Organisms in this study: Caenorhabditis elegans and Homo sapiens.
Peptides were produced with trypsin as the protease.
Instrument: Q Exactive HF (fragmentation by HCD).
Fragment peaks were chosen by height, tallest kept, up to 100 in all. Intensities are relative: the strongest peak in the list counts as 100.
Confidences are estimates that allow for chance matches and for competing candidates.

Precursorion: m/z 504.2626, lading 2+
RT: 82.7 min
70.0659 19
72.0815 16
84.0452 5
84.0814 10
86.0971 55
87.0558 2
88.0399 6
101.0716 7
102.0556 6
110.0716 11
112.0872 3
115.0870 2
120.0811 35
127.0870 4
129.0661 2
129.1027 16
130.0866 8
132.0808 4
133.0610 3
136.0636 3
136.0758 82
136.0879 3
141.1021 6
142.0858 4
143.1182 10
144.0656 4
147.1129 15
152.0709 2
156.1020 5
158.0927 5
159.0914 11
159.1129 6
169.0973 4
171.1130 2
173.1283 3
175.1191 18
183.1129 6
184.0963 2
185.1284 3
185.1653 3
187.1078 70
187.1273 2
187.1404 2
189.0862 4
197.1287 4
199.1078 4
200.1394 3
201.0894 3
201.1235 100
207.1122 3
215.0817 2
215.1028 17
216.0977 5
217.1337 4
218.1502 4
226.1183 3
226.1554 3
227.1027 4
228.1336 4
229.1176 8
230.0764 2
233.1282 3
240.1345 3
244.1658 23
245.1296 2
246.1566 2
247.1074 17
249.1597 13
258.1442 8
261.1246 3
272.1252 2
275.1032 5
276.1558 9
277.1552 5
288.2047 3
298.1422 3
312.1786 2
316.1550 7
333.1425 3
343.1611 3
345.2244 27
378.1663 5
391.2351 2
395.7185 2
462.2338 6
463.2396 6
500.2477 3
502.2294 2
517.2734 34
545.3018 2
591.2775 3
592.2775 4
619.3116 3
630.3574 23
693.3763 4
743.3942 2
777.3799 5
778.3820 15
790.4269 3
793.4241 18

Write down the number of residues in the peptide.
Residues: 9.

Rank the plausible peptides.
DVYLGDGLR (confidence 0.99)

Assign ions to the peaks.
immonium Y (136.0758) | a2 (187.1078) | immonium L/I (86.0971) | y5 (517.2734) | y3 (345.2244) | y6 (630.3574) | y7 (793.4241) | y1 (175.1191) | b2 (215.1028) | immonium V (72.0815) | internal YL-CO (249.1597) | internal LG-CO (143.1182) | a1 (88.0399) | b3 (378.1663) | internal YL (277.1552) | y1-NH3 (158.0927) | immonium R-NH3 (112.0872) | y5-NH3 (500.2477) | y2 (288.2047) | internal LGDG (343.1611) | internal LG (171.1130) | internal GDG (230.0764)

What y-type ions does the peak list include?
y1, y2, y3, y5, y6 and y7.